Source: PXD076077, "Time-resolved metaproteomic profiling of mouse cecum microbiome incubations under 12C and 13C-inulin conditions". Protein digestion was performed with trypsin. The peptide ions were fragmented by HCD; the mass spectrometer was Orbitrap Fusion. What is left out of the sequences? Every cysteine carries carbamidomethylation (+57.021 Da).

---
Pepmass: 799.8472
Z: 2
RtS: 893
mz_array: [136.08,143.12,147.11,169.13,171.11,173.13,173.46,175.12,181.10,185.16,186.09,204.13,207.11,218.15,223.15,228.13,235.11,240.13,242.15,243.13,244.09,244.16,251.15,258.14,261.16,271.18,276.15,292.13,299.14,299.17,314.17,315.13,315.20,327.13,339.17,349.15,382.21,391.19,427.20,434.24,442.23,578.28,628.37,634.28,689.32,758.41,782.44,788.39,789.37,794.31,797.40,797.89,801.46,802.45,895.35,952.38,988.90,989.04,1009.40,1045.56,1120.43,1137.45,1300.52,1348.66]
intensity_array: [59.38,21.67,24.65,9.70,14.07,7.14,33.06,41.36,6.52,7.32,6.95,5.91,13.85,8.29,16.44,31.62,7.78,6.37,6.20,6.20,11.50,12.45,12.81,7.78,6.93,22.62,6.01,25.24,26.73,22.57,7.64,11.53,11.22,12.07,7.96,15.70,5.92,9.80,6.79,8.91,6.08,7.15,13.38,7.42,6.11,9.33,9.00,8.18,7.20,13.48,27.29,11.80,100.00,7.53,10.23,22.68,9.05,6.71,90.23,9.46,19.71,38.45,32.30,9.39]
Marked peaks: 175.12 -> y1; 391.19 -> y3; 634.28 -> y5; 794.31 -> y6; 895.35 -> y7; 952.38 -> y8; 1009.40 -> y9; 1137.45 -> y10; 1300.52 -> y11; 171.11 -> b2; 228.13 -> b3; 299.17 -> b4; 1120.43 -> y10-NH3; 143.12 -> a2; 271.18 -> a4; 186.09 -> QG internal; 207.11 -> AY-CO internal; 235.11 -> AY internal; 242.15 -> IGA internal; 244.09 -> NE internal; 292.13 -> YQ internal; 349.15 -> YQG internal; 136.08 -> imm Y
Peptide call: GIGAYQGGTCNETDR
Posterior probability: 99%
Alternatives: none close
Monoisotopic mass: 1597.6791 Da | Mass error: +0.5 ppm | Intensity explained: 51% | Cleavages seen: 11 of 14 | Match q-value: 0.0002 | Neutral mass: 1597.680 Da | Order taken from the database: G1-I2, N11-E12, T13-D14